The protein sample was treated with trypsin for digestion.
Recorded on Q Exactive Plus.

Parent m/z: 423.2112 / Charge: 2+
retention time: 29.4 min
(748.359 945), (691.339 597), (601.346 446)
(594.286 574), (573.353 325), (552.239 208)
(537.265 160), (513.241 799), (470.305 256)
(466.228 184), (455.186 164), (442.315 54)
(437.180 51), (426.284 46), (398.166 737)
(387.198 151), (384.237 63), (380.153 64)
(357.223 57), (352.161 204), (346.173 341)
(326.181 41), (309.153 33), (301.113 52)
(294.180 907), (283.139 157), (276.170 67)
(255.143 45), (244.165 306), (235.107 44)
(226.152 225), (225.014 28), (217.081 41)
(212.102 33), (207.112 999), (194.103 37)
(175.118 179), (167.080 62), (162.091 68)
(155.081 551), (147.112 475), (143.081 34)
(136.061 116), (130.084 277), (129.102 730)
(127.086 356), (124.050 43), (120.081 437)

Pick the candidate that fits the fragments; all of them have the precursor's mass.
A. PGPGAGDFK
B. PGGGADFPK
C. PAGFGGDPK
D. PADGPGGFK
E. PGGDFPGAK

A, which is PGPGAGDFK.

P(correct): 0.99
Ions assigned: 748.359: y(8); 294.180: y(2); 398.166: internal-PGAGD; 129.102: y(1)-H2O; 691.339: y(7); 594.286: y(6); 155.081: b(2); 147.112: y(1); 120.081: F immonium; 127.086: a(2); 346.173: y(7)++; 130.084: y(1)-NH3; 552.239: b(7); 466.228: y(4); 537.265: y(5); 283.139: internal-GPGA; 276.170: y(2)-H2O; 301.113: internal-GAGD; 309.153: b(4); 212.102: internal-GPG